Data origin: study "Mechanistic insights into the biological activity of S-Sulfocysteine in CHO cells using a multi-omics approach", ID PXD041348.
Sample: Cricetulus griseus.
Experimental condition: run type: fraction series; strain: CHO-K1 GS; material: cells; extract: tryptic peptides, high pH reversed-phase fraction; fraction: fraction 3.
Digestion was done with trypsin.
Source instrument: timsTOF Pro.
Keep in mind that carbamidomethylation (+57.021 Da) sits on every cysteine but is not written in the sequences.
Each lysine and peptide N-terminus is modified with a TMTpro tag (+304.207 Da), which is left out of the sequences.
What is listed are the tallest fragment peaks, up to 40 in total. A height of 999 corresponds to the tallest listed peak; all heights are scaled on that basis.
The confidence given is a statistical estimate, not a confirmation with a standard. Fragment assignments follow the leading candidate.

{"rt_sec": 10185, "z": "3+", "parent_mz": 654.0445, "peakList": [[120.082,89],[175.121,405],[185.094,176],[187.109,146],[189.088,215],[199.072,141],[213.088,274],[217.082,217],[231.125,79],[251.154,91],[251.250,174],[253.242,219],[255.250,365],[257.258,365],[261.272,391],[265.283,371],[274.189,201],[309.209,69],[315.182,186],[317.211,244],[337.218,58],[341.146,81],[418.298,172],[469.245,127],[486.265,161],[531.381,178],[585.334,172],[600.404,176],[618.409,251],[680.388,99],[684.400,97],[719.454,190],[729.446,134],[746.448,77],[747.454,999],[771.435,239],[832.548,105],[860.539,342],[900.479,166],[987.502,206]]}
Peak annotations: 175.12: y1+; 187.11: int(SV); 189.09: int(SE-CO); 199.07: int(SE-H2O); 213.09: int(PD); 217.08: int(SE); 274.19: y2+; 418.30: b1+; 469.25: y4-NH3+; 486.27: y4+; 531.38: b2+; 585.33: y5+; 600.40: b3-H2O+; 618.41: b3+; 684.40: y6+; 729.45: b4-H2O+; 747.45: b4+; 771.44: y7+; 832.55: a5+; 860.54: b5+; 900.48: y8+; 987.50: y9+
Top hit: LISEILSESVVPDVR
Assignment confidence: 0.99
Modifications: only the fixed ones | Calculated monoisotopic mass: 1959.1213 Da | Precursor error: -4.9 ppm | Share of listed intensity explained: 61% | Backbone bonds with an ion: 13 of 14 | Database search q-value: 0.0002